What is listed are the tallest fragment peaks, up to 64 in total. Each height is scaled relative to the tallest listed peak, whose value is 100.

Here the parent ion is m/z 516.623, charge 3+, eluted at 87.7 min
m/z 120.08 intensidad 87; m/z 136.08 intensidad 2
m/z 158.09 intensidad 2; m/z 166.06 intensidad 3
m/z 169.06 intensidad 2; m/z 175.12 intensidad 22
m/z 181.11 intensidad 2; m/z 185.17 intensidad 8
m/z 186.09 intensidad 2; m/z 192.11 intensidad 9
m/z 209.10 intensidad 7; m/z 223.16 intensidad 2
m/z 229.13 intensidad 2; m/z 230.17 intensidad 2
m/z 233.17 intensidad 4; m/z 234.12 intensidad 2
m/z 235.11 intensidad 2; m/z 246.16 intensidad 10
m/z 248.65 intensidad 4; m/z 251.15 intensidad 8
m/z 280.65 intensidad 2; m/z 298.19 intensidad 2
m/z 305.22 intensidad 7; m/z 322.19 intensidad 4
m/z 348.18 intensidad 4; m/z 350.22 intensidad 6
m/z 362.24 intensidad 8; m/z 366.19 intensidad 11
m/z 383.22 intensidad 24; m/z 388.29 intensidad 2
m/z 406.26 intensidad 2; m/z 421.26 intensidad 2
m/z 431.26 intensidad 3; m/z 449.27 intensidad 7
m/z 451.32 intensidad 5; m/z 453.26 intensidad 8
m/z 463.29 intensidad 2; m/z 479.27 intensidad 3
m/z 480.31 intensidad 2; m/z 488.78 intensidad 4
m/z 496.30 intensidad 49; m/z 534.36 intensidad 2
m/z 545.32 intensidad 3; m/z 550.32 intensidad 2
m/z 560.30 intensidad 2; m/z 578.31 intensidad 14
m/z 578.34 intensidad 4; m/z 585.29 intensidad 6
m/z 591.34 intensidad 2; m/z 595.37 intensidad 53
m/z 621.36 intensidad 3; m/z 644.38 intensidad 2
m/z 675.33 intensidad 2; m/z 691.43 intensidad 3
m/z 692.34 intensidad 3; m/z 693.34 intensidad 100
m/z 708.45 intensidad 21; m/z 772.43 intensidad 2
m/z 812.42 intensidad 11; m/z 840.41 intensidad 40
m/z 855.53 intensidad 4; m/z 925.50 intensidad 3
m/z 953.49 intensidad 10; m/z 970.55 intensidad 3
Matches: {"[TMTpro]-GSEDFLVIHAR": "very high"}
Chemical formula: C63[13C]7H111N17[15N]2O20 | Bond coverage: 10 of 10 | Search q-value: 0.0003 | Protein: DmX-like protein 1 (Dmxl1, Q6PNC0) | Measured neutral mass: 1546.847 Da | Residues whose order the peaks leave open: none
Marked peaks: 120.08 -> immonium F; 158.09 -> y1-17; 175.12 -> y1; 181.11 -> int. HA-28; 192.11 -> y3^2; 209.10 -> int. HA; 223.16 -> int. IH-28; 229.13 -> y2-17; 246.16 -> y2; 248.65 -> y4^2; 251.15 -> int. IH; 298.19 -> y5^2; 305.22 -> intact tag; 322.19 -> int. IHA; 350.22 -> int. VIH; 362.24 -> b1; 366.19 -> y3-17; 383.22 -> y3; 421.26 -> int. VIHA; 431.26 -> b2-18; 449.27 -> b2; 479.27 -> y4-17; 496.30 -> y4; 550.32 -> a3; 560.30 -> b3-18; 578.31 -> b3; 578.34 -> y5-17; 595.37 -> y5; 675.33 -> b4-18; 691.43 -> y6-17; 693.34 -> b4; 708.45 -> y6; 812.42 -> a5; 840.41 -> b5; 855.53 -> y7; 925.50 -> a6; 953.49 -> b6; 970.55 -> y8

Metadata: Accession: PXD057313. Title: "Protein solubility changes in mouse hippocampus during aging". The sample originates from Mus musculus. Proteolysis: trypsin. Fragmentation: HCD; instrument: Orbitrap Exploris 480.